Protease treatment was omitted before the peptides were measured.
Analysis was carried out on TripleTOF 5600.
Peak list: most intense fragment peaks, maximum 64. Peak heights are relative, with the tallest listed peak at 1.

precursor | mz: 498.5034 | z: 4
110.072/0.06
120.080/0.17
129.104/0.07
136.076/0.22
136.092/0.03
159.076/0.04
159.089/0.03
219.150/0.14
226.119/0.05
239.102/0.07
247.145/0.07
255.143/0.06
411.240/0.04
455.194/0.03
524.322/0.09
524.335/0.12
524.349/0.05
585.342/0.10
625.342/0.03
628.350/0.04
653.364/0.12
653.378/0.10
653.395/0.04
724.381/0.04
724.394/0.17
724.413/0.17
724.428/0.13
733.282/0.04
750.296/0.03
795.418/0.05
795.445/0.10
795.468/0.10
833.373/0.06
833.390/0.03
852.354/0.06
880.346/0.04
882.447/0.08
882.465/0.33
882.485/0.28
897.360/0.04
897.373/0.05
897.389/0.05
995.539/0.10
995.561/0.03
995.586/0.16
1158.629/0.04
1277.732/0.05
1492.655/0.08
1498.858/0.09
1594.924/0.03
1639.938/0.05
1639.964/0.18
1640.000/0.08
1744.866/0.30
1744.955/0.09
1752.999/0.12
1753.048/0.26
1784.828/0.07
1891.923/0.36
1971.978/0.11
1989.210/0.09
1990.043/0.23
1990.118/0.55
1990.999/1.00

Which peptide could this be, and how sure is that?
VFDKDGNGYISAAELRHV 90%

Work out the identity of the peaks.
255.143: y2, 411.240: y3, 524.335: y4, 653.378: y5, 724.413: y6, 795.445: y7, 882.485: y8, 995.561: y9, 1158.629: y10, 1744.866: y16, 1891.923: y17, 247.145: b2, 833.373: b8, 219.150: a2, 1990.999: p, 110.072: Imm-H, 120.080: Imm-F, 136.076: Imm-Y

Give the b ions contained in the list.
b2 and b8.

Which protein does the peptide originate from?
Calmodulin-1 (CALM1, P0DP23), residues 92 to 109.

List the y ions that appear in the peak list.
y2, y3, y4, y5, y6, y7, y8, y9, y10, y16 and y17.